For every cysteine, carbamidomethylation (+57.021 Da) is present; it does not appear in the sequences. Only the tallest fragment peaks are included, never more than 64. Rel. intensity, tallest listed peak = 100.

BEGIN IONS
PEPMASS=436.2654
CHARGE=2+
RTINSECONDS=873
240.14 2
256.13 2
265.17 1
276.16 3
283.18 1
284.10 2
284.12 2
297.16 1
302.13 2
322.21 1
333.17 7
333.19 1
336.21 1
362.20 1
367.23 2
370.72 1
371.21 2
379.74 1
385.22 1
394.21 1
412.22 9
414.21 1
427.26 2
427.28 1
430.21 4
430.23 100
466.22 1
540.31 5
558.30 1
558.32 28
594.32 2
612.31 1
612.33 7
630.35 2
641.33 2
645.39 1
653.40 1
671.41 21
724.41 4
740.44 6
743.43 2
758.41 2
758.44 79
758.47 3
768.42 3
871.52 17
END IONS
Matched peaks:
  276.16 y2
  283.18 int(KPG)
  284.12 int(PGE)
  333.17 y3
  336.21 y6^2
  370.72 y7-H2O^2
  371.21 y7-NH3^2
  412.22 y4-H2O
  427.26 p-H2O^2
  430.23 y4
  540.31 y5-H2O
  558.32 y5
  653.40 y6-H2O
  671.41 y6
  740.44 y7-H2O
  758.44 y7
  871.52 p
ID: LSLKPGEK
Estimated confidence: 99%
Theoretical neutral mass: 870.5175 Da; Precursor mass error: -1.4 ppm; Intensity explained: 83%; Order not shown by the fragments: E7-K8

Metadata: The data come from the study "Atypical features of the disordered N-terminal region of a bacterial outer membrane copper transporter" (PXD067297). Organism(s): Caulobacter vibrioides NA1000. The digest was prepared with trypsin. Spectra from timsTOF Pro.